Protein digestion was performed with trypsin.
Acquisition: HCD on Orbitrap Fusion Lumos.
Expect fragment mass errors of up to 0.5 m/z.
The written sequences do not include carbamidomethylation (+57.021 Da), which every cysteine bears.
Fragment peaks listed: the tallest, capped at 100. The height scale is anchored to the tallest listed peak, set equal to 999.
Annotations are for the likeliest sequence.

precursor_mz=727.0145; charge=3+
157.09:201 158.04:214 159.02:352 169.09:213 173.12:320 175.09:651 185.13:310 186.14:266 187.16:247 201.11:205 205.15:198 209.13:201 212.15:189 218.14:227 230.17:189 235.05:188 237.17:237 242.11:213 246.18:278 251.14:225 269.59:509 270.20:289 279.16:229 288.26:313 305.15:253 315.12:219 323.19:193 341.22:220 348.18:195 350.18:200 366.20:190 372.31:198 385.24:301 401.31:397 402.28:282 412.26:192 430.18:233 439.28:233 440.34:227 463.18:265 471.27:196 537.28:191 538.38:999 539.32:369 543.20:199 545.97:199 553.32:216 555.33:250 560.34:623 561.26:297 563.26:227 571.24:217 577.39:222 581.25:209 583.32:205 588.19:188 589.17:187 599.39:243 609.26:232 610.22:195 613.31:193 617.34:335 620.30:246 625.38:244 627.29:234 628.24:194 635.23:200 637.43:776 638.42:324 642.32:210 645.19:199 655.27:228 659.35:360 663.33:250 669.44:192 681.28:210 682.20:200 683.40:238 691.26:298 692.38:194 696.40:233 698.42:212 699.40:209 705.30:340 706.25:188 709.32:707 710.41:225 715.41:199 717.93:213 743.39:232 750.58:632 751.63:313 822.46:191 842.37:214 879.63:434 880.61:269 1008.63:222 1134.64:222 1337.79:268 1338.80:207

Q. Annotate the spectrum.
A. [(157.09, "y1-H2O"), (175.09, "y1"), (218.14, "b2"), (288.26, "y2"), (305.15, "b3"), (372.31, "b7++"), (401.31, "y3"), (463.18, "a5 or b9-H2O++"), (538.38, "y4"), (539.32, "y4 isotope"), (577.39, "b11-H2O++"), (588.19, "b6-H2O"), (637.43, "y5"), (638.42, "y5 isotope"), (669.44, "y11++"), (715.41, "b13++"), (750.58, "y6"), (751.63, "y6 isotope"), (842.37, "b8"), (879.63, "y7"), (1008.63, "y8"), (1337.79, "y11"), (1338.80, "y11 isotope")]

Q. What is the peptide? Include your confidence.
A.
1. CGSDADHVTNNEELVHILR 99%